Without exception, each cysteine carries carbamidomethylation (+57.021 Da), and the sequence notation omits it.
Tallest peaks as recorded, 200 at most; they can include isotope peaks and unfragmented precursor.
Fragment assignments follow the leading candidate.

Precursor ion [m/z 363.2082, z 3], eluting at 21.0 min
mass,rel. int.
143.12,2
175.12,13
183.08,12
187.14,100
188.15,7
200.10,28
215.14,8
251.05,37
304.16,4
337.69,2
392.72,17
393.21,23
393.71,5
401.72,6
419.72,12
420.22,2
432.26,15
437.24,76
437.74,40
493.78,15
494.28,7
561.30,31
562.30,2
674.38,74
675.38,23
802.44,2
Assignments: 187.14 is a2+; 437.24 is y7++; 674.38 is y5+; 437.74 is y7++ 13C; 561.30 is y4+; 200.10 is internal AQ; 675.38 is y5+ 13C; 393.21 is y6-NH3++; 392.72 is y6-H2O++; 493.78 is y8++; 432.26 is y3+; 175.12 is y1+; 215.14 is b2+; 188.15 is a2+ 13C; 494.28 is y8++ 13C; 401.72 is y6++; 393.71 is y6-NH3++ 13C; 304.16 is y2+; 337.69 is y5++; 802.44 is y6+; 562.30 is y4+ 13C
Top hit: TLAQLEKER (confidence 99%)
Formula: C46H82N14O16
Calculated monoisotopic mass: 1086.6033 Da
Precursor error: -0.5 ppm
Cleavages seen: 8 of 8
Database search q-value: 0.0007
Measured neutral mass: 1086.603 Da
Order taken from the database: none

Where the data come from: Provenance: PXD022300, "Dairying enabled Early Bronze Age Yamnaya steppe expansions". The sample: organism: Homo sapiens; material: dental calculus (ancient). The sample was digested using trypsin. What were the spectra measured on? Q Exactive HF.